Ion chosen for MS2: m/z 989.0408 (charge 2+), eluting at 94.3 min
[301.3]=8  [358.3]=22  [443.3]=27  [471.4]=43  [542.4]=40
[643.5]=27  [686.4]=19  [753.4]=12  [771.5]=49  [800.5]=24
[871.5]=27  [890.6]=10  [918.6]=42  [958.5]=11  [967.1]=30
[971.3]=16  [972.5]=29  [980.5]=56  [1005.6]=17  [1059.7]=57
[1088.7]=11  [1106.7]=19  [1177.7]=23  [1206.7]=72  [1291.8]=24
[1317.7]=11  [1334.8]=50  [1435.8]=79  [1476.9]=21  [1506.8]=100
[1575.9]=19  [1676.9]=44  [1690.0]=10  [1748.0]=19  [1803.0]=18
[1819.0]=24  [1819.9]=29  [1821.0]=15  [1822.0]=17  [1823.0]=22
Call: (tmt)-AGIATQFSTANGQVNLR
Match probability: 99%
Monoisotopic mass: 1976.0642 Da
Precursor mass error: +1.4 ppm
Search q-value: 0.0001
Organism: Homo sapiens
Neutral mass: 1976.067 Da
Residues whose order the peaks leave open: G12-Q13
Annotation: {"686.4": "y6", "800.5": "y7", "871.5": "y8", "972.5": "y9", "1059.7": "y10", "1206.7": "y11", "1334.8": "y12", "1435.8": "y13", "1506.8": "y14", "1676.9": "y16", "301.3": "b1", "358.3": "b2", "471.4": "b3", "542.4": "b4", "643.5": "b5", "771.5": "b6", "918.6": "b7", "1005.6": "b8", "1106.7": "b9", "1177.7": "b10", "1291.8": "b11", "1476.9": "b13", "1575.9": "b14", "1690.0": "b15", "1803.0": "b16", "1317.7": "y12-NH3", "753.4": "b6-H2O", "1088.7": "b9-H2O", "443.3": "a3", "890.6": "a7", "980.5": "p-H2O++"}

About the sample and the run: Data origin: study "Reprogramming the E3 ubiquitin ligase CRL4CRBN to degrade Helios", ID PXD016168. Source organism: Homo sapiens. Protease: trypsin. Mass spectrometer: Orbitrap Fusion Lumos. Fragmentation method: CID. Low-resolution MS/MS; allow 0.5 m/z on fragment masses.